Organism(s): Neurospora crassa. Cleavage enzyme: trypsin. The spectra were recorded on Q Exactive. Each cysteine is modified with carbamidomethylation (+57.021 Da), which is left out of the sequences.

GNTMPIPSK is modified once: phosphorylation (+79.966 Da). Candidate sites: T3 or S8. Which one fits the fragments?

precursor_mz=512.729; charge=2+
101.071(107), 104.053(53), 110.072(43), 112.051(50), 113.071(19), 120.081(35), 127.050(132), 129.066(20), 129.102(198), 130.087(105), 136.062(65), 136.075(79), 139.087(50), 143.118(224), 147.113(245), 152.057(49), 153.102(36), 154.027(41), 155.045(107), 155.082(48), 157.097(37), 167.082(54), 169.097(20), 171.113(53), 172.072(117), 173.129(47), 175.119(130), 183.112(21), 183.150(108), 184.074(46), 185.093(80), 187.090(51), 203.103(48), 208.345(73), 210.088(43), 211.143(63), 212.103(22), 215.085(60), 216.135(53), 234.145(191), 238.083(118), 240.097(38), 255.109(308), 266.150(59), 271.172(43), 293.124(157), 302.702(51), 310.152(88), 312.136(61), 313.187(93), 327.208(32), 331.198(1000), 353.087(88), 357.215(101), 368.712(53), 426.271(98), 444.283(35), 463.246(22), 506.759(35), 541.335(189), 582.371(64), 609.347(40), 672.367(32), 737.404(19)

Take y2 at 234.145, y3 at 331.198 and y5 at 541.335: this evidence fits T3 and not S8. The modification is assigned to T3: GNT[Phospho]MPIPSK.

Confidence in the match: 99%
Fragment annotation:
147.113 y1
234.145 y2
331.198 y3
444.283 y4
541.335 y5
271.172 y5²⁺
172.072 b2
353.087 b3
129.102 y1-H2O
130.087 y1-NH3
216.135 y2-H2O
313.187 y3-H2O
426.271 y4-H2O
155.045 b2-NH3
255.109 b3-H3PO4
157.097 internal-PS-CO
167.082 internal-PS-H2O
183.150 internal-PI-CO
185.093 internal-PS
211.143 internal-PI
104.053 immonium M